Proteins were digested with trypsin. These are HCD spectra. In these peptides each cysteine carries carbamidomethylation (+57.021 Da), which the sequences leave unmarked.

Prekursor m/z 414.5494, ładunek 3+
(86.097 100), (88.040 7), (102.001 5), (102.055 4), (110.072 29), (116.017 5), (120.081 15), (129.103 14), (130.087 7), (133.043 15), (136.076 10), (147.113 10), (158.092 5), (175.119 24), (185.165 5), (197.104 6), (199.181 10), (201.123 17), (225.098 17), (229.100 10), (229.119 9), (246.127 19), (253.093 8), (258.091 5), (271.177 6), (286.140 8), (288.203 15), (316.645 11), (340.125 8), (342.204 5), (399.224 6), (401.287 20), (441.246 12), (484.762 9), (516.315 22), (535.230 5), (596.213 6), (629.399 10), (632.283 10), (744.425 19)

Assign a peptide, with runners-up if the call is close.
CLSHDIDILR
Confidence: 99%

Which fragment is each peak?
86.097 immonium L/I, 88.040 immonium D, 110.072 immonium H, 133.043 a1, 158.092 y1-NH3, 175.119 y1, 197.104 SH-CO internal, 201.123 LS internal, 225.098 SH internal, 229.119 DI internal, 246.127 a2, 253.093 HD internal, 271.177 y2-NH3, 288.203 y2, 340.125 SHD internal, 342.204 IDI internal, 401.287 y3, 441.246 y7^2+, 484.762 y8^2+, 516.315 y4, 629.399 y5, 744.425 y6

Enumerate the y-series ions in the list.
y1, y2, y3, y4, y5, y6, y7 and y8.

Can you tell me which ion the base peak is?
m/z 86.097 is identified as immonium L/I, representing the immonium ion of leucine or isoleucine.

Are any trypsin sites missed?
None present.